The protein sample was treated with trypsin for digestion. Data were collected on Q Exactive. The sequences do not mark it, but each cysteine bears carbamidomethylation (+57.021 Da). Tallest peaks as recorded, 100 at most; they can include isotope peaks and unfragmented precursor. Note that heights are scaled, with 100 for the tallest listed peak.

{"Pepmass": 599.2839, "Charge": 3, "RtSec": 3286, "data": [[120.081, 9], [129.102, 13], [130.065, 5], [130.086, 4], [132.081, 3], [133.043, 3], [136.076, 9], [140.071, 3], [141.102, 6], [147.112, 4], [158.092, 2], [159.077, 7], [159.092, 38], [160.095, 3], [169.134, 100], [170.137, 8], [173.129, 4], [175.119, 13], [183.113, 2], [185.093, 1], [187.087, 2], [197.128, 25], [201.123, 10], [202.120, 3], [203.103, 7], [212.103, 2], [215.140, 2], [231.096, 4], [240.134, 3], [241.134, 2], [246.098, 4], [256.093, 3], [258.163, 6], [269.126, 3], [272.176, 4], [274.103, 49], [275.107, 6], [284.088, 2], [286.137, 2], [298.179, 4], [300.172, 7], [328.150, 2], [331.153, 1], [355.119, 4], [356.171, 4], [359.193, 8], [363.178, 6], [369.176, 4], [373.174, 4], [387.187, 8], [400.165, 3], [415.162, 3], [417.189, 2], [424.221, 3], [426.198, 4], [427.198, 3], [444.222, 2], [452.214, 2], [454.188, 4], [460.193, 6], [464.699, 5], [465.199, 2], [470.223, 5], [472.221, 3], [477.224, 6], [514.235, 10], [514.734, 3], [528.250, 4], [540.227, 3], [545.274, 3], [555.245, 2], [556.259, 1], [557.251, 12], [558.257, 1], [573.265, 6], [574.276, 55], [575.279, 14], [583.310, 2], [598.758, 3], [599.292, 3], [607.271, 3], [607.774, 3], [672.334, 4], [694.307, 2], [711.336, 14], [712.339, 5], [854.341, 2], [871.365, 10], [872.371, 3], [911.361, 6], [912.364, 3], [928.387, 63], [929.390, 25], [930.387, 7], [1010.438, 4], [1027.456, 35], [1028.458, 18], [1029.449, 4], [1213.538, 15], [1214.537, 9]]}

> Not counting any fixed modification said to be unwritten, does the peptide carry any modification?
Nope.

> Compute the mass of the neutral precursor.
The neutral mass is 1794.830 Da, from (m/z − 1.00728) × 3.

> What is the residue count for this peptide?
Number of residues: 16.

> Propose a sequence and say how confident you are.
PVTGDLWVGCHPNGMR (0.99)

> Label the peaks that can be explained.
175.119 y1, 363.178 y3, 477.224 y4, 574.276 y5, 711.336 y6, 356.171 y6++, 871.365 y7, 928.387 y8, 464.699 y8++, 1027.456 y9, 514.235 y9++, 1213.538 y10, 607.271 y10++, 197.128 b2, 298.179 b3, 470.223 b5, 583.310 b6, 158.092 y1-NH3, 460.193 y4-NH3, 557.251 y5-NH3, 694.307 y6-NH3, 854.341 y7-NH3, 911.361 y8-NH3, 1010.438 y9-NH3, 452.214 b5-H2O, 169.134 a2, 159.077 internal-TG, 173.129 internal-VT-CO, 183.113 internal-VT-H2O, 201.123 internal-VT, 212.103 internal-PN, 256.093 internal-TGD-H2O, 269.126 internal-PNG, 272.176 internal-LW-CO, 274.103 internal-TGD, 300.172 internal-LW, 355.119 internal-GCH, 373.174 internal-VTGD, 387.187 internal-TGDL, 400.165 internal-PNGM, 454.188 internal-VGCH, 472.221 internal-GDLW, 133.043 immonium C(cam), 159.092 immonium W, 160.095 immonium W iso1, 170.137 a2 iso1, 275.107 internal-TGD iso1, 465.199 y8++ iso1, 514.734 y9++ iso1, 558.257 y5-NH3 iso1, 575.279 y5 iso1, 607.774 y10++ iso1, 712.339 y6 iso1, 872.371 y7 iso1, 912.364 y8-NH3 iso1, 929.390 y8 iso1, 930.387 y8 iso2, 1028.458 y9 iso1, 1214.537 y10 iso1